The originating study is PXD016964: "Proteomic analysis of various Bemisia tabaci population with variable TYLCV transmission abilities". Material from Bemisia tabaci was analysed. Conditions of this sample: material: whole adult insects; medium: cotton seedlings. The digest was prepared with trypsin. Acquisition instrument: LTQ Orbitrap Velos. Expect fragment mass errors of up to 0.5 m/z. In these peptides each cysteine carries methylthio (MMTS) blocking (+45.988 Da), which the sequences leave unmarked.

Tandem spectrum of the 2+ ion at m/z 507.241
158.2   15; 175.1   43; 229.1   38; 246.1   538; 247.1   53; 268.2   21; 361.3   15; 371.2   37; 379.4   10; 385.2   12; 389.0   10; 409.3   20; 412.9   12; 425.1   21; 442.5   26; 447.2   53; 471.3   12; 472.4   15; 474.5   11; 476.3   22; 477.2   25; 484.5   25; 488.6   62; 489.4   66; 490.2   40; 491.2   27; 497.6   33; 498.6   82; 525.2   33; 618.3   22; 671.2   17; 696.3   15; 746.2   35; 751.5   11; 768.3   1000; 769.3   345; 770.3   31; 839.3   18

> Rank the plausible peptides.
1. (pyro)-QRQEQDAR	0.99

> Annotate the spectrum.
y1 (175.1), y2-NH3 (229.1), y2 (246.1), b2 (268.2), y4 (489.4), prec-H2O 2+ (498.6), b4 (525.2), y5 (618.3), y6 (746.2), b6 (768.3), b6 iso1 (769.3), b7 (839.3)

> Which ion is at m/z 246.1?
Identity of m/z 246.1: y2 - the last 2 residues (AR), charge 1+.

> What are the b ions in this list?
b2, b4, b6 and b7.

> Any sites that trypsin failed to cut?
The number of missed sites is 1: after R2.